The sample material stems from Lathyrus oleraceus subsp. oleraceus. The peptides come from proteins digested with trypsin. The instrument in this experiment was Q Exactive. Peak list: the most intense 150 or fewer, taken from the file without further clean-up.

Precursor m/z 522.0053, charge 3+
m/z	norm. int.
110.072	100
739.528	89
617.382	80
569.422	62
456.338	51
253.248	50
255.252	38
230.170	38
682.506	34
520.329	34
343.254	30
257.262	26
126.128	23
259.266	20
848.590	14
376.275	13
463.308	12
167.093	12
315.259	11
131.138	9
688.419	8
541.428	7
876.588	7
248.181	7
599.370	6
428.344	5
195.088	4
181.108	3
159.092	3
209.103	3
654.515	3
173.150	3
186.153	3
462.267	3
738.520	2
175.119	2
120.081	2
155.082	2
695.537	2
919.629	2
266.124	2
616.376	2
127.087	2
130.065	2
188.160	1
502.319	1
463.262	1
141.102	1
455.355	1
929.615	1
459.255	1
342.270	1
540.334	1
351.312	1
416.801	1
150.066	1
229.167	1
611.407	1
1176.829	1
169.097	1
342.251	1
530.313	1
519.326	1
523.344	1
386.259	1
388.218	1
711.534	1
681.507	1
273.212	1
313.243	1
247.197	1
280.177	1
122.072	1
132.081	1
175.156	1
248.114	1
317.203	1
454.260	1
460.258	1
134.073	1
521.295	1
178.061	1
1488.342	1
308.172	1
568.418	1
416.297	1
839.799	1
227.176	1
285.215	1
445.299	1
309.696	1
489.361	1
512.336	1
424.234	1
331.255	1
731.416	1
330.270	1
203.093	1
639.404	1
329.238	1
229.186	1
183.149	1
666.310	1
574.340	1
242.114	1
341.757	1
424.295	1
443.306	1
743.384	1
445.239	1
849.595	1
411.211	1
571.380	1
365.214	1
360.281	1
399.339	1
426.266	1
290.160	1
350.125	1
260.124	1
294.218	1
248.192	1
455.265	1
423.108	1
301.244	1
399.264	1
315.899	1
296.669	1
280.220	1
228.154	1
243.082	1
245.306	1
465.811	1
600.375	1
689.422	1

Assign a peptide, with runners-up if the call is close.
(tmt)-IILLGHAPGSK(tmt)
Est. probability: 99%

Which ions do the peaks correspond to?
y1 (376.275), y2 (463.308), y3 (520.329), y4 (617.382), y5 (688.419), b1 (343.254), b2 (456.338), b3 (569.422), b4 (682.506), b5 (739.528), b6 (876.588), y2-H2O (445.299), y3-H2O (502.319), y4-H2O (599.370), b7-H2O (929.615), a1 (315.259), a2 (428.344), a3 (541.428), a4 (654.515), a5 (711.534), a6 (848.590), int PG-CO (127.087), int AP-CO (141.102), int PG (155.082), int GH-CO (167.093), int AP (169.097), int HA-CO (181.108), int GH (195.088), int HA (209.103), int IL (227.176), int PGS (242.114), int GHA (266.124), int LGH (308.172), H immonium (110.072), whole tag (230.170), reporter ion (126.128), reporter ion (131.138), y4-H2O iso1 (600.375), y5 iso1 (689.422), a6 iso1 (849.595)

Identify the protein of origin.
Probable glucan 1,3-alpha-glucosidase (KIW84_051910, A0A9D5AGN1, Pisum sativum), residues 857 to 867.

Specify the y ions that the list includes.
y1, y2, y3, y4 and y5.